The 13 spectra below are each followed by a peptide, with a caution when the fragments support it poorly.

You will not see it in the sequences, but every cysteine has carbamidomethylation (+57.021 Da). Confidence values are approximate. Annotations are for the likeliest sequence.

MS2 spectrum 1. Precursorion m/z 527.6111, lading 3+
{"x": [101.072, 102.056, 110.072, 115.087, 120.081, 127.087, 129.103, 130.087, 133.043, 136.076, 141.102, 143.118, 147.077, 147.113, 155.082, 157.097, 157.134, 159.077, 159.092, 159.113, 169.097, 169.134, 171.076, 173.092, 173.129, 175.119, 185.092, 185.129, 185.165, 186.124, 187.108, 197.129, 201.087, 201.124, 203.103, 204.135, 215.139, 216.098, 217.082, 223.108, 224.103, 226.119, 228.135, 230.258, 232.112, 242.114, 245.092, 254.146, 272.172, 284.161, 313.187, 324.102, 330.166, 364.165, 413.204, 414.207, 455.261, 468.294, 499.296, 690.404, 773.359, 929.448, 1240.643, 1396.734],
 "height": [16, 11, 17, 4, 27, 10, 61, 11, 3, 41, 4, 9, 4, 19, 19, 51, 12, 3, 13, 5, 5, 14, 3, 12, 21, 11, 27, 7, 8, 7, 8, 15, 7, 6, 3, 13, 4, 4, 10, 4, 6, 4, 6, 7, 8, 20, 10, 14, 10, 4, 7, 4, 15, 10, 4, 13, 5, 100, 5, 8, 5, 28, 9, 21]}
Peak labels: 175.119: y(1) | 272.172: y(2) | 186.124: y(3)(2+) | 468.294: y(4) | 1240.643: y(10) | 1396.734: y(12) | 185.092: b(2) | 242.114: b(3) | 224.103: b(3)-H2O | 157.097: a(2) | 101.072: immonium Q | 102.056: immonium E | 120.081: immonium F
Putative peptide: SPGVFRPEQDPVPR [high]
Elemental formula: C70H109N21O21
Backbone bonds with an ion: 7 of 13
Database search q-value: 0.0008
Source protein: Nonsense-mediated mRNA decay factor SMG7 (Smg7, Q5RJH6)
Protein positions: 848-861

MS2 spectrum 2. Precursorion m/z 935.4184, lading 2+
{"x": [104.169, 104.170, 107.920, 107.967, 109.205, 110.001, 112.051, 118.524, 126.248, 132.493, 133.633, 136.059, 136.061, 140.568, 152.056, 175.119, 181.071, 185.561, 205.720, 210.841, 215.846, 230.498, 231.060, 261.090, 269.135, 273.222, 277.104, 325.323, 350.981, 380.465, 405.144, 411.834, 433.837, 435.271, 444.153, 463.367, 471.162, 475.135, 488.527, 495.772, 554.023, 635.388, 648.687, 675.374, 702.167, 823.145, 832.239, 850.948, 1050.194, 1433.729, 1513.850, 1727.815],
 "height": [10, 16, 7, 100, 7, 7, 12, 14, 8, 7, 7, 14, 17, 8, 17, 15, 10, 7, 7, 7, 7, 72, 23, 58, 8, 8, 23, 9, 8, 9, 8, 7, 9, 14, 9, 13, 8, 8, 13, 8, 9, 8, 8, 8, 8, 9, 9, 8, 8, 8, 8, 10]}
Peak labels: 175.119: y(1) | 435.271: y(3) | 635.388: y(5) | 261.090: b(2) | 405.144: b(4) | 444.153: b(5)-H2O
Putative peptide: [Acetyl]-AM[Oxidation]GSGGAGSEQEDTVLFR [fairly high]
Elemental formula: C76H120N22O31S
Backbone bonds with an ion: 5 of 17
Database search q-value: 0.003
Source protein: Survival motor neuron protein (Smn1, P97801)
Protein positions: 2-19

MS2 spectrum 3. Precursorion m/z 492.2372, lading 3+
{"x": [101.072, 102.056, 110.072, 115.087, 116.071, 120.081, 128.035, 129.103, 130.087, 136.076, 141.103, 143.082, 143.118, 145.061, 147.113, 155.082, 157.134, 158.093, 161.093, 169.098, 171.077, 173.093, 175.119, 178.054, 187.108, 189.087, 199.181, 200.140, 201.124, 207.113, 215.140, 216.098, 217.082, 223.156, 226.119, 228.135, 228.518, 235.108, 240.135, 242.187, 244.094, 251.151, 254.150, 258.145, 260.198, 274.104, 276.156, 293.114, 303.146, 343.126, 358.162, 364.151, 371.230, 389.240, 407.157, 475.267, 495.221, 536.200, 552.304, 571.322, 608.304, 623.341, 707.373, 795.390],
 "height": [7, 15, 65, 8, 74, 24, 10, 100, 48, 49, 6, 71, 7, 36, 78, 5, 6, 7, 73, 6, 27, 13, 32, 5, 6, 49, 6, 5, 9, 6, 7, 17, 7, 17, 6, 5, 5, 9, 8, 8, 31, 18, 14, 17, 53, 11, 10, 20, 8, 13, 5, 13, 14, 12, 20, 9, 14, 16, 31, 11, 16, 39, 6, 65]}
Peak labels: -
Putative peptide: unidentified

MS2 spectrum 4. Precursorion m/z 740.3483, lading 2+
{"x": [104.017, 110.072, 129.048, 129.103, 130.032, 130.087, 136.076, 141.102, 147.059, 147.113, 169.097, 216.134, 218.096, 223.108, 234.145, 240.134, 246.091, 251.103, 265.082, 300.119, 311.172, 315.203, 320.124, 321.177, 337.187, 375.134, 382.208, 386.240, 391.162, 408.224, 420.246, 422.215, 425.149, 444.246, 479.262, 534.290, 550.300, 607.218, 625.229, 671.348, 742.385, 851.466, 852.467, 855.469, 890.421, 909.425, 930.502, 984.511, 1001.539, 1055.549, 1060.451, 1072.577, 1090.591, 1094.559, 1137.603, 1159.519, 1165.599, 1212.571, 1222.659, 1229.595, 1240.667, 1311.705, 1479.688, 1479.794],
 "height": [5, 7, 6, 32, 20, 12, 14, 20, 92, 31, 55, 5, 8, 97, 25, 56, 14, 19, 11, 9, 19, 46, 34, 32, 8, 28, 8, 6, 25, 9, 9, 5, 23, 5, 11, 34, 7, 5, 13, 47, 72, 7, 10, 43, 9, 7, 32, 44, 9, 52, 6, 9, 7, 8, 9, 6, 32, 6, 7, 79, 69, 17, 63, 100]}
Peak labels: -
Putative peptide: no reliable match

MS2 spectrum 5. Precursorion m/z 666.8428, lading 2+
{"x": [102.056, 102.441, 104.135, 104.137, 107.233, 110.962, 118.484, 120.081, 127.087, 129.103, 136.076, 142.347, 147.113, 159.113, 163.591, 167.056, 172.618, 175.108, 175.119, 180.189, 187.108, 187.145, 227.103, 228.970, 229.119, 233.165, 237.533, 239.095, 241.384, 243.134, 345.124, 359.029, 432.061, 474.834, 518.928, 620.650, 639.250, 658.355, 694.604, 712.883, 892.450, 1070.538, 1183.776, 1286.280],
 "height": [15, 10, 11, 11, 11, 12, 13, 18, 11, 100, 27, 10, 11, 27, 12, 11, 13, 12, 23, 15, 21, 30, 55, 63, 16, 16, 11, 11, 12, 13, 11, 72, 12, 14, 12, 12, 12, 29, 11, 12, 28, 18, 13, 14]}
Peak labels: -
Putative peptide: unassigned

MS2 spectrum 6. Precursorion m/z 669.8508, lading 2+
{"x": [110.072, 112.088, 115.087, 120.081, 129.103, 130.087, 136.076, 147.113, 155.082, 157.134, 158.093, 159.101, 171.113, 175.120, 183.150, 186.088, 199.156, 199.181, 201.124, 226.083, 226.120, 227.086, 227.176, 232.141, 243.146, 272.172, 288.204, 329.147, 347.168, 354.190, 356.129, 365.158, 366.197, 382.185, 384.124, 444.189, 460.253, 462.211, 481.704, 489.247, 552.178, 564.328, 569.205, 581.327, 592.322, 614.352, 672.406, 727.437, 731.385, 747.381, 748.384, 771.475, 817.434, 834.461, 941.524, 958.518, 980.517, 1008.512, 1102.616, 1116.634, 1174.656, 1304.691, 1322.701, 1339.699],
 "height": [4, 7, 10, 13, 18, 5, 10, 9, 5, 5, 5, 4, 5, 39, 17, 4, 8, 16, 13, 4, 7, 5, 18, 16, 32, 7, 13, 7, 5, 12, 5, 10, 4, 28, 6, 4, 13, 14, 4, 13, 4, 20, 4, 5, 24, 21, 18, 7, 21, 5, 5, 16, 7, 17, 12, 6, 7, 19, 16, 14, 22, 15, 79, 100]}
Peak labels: -
Putative peptide: no peptide assigned

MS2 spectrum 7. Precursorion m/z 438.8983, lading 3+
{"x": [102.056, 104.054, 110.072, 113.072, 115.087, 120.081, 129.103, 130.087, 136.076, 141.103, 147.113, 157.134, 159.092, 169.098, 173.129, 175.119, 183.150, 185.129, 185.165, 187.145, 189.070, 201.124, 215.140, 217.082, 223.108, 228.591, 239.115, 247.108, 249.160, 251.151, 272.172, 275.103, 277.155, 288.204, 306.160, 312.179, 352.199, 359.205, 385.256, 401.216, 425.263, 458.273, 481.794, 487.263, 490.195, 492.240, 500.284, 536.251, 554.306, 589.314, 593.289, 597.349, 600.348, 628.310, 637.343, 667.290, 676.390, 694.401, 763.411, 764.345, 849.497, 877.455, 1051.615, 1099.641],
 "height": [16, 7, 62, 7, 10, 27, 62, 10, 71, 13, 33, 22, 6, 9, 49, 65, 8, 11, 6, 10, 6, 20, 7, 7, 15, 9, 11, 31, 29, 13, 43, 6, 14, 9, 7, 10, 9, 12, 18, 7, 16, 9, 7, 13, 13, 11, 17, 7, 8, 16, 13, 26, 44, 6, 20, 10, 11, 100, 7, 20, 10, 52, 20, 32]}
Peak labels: 175.119: y(1) | 288.204: y(2) | 425.263: y(3) | 597.349: y(5) | 694.401: y(6) | 676.390: y(6)-H2O | 275.103: b(2)-NH3 | 490.195: b(4)-H2O | 352.199: internal-THI | 102.056: immonium E | 110.072: immonium H | 136.076: immonium Y
Putative peptide: QYESLPATHIR [fairly high]
Elemental formula: C58H91N17O18
Backbone bonds with an ion: 5 of 10
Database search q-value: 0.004
Source protein: Metastasis-associated protein MTA3 (Mta3, Q924K8)
Protein positions: 96-106

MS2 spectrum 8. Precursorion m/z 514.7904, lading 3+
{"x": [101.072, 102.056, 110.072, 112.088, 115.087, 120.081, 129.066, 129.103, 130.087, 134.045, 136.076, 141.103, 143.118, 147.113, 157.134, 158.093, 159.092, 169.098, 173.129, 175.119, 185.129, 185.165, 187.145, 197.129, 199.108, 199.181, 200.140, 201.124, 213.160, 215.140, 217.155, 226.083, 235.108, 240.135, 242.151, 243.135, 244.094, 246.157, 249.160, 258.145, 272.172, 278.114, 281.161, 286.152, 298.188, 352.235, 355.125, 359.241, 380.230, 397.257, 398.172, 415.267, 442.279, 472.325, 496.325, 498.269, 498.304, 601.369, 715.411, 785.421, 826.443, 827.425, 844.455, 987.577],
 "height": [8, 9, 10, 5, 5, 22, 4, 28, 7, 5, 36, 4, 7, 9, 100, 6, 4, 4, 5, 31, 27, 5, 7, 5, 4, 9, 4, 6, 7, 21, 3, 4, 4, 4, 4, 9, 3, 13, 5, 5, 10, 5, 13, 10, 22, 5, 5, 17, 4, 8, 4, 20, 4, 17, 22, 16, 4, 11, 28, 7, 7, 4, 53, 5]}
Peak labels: -
Putative peptide: no confident match

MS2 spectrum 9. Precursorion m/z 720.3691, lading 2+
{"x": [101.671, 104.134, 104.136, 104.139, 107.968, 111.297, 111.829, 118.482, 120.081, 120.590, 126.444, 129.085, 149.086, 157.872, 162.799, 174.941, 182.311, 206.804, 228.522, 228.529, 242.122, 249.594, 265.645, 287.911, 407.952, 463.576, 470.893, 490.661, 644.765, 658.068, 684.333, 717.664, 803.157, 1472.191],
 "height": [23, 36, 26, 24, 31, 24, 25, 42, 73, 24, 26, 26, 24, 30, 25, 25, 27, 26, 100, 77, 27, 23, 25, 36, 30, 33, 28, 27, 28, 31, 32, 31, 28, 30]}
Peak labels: -
Putative peptide: not identified

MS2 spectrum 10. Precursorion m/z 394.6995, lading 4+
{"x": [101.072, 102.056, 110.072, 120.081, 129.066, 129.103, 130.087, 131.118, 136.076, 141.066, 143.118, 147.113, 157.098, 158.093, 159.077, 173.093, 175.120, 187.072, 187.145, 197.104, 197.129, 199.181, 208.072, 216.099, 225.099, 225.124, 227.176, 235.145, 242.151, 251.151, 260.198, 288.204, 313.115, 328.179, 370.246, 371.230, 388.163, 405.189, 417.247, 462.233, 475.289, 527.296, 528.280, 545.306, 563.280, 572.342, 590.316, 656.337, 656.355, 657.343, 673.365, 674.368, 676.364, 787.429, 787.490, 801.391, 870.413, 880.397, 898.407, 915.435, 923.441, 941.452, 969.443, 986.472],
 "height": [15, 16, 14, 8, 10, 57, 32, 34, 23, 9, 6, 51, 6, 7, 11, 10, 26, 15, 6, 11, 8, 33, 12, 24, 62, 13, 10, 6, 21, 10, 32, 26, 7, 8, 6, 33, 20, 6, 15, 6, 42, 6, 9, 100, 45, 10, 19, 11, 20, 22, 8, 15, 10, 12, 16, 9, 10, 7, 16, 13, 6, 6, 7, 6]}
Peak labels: 147.113: y(1) | 260.198: y(2) | 475.289: y(4) | 590.316: y(5) | 225.099: b(2) | 388.163: b(3) | 801.391: b(7) | 915.435: b(8) | 986.472: b(9) | 129.103: y(1)-H2O | 130.087: y(1)-NH3 | 370.246: y(3)-H2O | 371.230: y(3)-NH3 | 898.407: b(8)-NH3 | 969.443: b(9)-NH3 | 197.104: a(2) | 101.072: immonium Q | 102.056: immonium E | 110.072: immonium H | 136.076: immonium Y
Putative peptide: SHYKVGENADSQIK [high]
Elemental formula: C67H106N20O24
Backbone bonds with an ion: 8 of 13
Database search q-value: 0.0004

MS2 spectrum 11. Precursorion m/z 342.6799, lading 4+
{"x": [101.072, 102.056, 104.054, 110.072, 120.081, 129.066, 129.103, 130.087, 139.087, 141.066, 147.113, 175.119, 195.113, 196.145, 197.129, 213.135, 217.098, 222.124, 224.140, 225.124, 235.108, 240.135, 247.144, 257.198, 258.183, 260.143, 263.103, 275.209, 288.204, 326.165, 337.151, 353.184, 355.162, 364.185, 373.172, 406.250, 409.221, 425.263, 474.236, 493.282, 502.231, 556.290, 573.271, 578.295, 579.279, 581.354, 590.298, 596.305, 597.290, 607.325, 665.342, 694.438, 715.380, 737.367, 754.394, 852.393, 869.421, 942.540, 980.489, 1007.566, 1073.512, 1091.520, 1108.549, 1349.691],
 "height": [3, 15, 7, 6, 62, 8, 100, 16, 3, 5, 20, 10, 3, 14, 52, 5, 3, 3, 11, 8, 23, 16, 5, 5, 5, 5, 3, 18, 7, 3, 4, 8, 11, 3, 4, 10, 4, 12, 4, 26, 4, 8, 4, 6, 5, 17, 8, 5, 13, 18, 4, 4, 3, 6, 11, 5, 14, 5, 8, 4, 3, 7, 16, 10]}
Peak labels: 147.113: y(1) | 275.209: y(2) | 406.250: y(3) | 493.282: y(4) | 247.144: y(4)(2+) | 607.325: y(5) | 754.394: y(6) | 869.421: y(7) | 129.103: y(1)-H2O | 130.087: y(1)-NH3 | 257.198: y(2)-H2O | 258.183: y(2)-NH3 | 195.113: y(3)-NH3(2+) | 590.298: y(5)-NH3 | 737.367: y(6)-NH3 | 852.393: y(7)-NH3 | 980.489: y(8)-NH3 | 1108.549: y(9)-H2O | 224.140: b(2)-H2O | 225.124: b(2)-NH3 | 353.184: b(3)-H2O | 596.305: b(5)-H2O | 597.290: b(5)-NH3 | 101.072: a(1) | 235.108: internal-DF-CO | 260.143: internal-MK | 263.103: internal-DF | 355.162: internal-EKD-H2O | 373.172: internal-EKD | 102.056: immonium E | 104.054: immonium M | 120.081: immonium F
Putative peptide: QLEKDFNSMKK [high]
Elemental formula: C59H98N16O19S
Backbone bonds with an ion: 7 of 10
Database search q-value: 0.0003
Source protein: Large ribosomal subunit protein uL3 (Rpl3, P27659)
Protein positions: 145-155

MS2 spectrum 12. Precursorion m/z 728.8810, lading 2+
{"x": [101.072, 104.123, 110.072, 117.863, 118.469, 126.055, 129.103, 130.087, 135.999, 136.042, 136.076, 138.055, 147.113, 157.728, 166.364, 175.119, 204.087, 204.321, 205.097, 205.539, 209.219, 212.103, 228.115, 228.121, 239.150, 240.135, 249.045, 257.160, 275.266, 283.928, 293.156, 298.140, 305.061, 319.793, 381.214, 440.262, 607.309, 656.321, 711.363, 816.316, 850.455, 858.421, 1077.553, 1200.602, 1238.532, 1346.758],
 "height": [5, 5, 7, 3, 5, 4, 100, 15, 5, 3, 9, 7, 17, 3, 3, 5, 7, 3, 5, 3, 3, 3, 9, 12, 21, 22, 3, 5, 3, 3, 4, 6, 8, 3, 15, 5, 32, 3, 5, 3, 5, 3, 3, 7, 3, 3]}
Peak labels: 147.113: y(1) | 381.214: y(3) | 607.309: y(5) | 1200.602: y(10) | 257.160: b(2) | 850.455: b(7) | 129.103: y(1)-H2O | 130.087: y(1)-NH3 | 656.321: y(11)-NH3(2+) | 239.150: b(2)-H2O | 240.135: b(2)-NH3 | 298.140: internal-PEA | 101.072: immonium Q | 110.072: immonium H | 136.076: immonium Y
Putative peptide: KQQTLNHPEAYK [fairly high]
Elemental formula: C64H101N19O20
Backbone bonds with an ion: 4 of 11
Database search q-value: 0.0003

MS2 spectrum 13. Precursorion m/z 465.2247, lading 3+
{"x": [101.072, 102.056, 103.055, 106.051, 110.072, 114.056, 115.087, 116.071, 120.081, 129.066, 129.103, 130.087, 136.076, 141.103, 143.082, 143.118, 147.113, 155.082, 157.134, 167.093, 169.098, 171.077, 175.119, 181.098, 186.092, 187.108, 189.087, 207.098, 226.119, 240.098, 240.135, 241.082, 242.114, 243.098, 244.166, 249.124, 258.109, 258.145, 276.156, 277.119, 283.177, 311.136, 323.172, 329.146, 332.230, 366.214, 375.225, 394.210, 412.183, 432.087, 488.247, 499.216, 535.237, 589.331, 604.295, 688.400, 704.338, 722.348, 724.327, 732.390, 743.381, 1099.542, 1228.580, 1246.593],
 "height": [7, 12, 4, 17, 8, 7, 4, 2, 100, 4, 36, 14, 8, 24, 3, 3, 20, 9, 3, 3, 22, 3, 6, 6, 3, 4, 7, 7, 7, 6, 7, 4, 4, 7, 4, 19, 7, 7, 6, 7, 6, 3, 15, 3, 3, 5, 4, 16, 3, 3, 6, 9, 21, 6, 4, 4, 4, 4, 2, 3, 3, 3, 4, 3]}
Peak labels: 147.113: y(1) | 276.156: y(2) | 375.225: y(3) | 604.295: y(5) | 732.390: y(6) | 1246.593: y(10) | 277.119: b(2) | 129.103: y(1)-H2O | 130.087: y(1)-NH3 | 258.145: y(2)-H2O | 1099.542: y(9)-H2O | 1228.580: y(10)-H2O | 249.124: a(2) | 329.146: internal-NDV | 101.072: immonium Q | 102.056: immonium E | 120.081: immonium F
Putative peptide: FEEQQKNDVEK [high]
Elemental formula: C59H92N16O23
Backbone bonds with an ion: 7 of 10
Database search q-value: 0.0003
Source protein: Zinc finger CCHC domain-containing protein 8 (Zcchc8, Q9CYA6)
Protein positions: 126-136

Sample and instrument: The sample was obtained from Mus musculus. The proteins had been digested by trypsin. Mass spectrometer: Q Exactive HF. The peak lists were processed by MaxQuant, which moves fragments of known charge to their 1+ m/z.